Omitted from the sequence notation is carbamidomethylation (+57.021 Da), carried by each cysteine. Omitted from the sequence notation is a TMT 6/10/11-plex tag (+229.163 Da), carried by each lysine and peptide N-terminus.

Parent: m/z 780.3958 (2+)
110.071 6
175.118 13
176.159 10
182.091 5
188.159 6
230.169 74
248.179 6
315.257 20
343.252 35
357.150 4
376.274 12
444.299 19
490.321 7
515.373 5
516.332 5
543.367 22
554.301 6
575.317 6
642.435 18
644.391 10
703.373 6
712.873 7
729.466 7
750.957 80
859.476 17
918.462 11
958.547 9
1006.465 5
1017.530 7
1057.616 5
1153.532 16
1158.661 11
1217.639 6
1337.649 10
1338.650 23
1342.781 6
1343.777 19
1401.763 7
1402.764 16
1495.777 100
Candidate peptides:
- IFFNQANM(ox)SSR | 90%
Formula: C65[13C]4H107N18[15N]O20S
Calculated monoisotopic mass: 1558.7765 Da
Precursor error: +0.3 ppm
Share of listed intensity explained: 26%
From protein: methylcrotonoyl-CoA carboxylase (NEMVEDRAFT_v1g204823, A7S0B5)
Residues: 146-156
Residues whose order the peaks leave open: F3-S10
Fragment matches:
230.169 → cleaved tag
343.252 → b1
315.257 → a1
1153.532 → y10-CH4SO
175.118 → y1
490.321 → b2
1006.465 → y9-CH4SO

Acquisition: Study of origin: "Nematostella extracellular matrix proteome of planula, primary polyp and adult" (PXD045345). Origin (species): Nematostella vectensis. The proteins underwent trypsin digestion. The mass spectrometer was Q Exactive.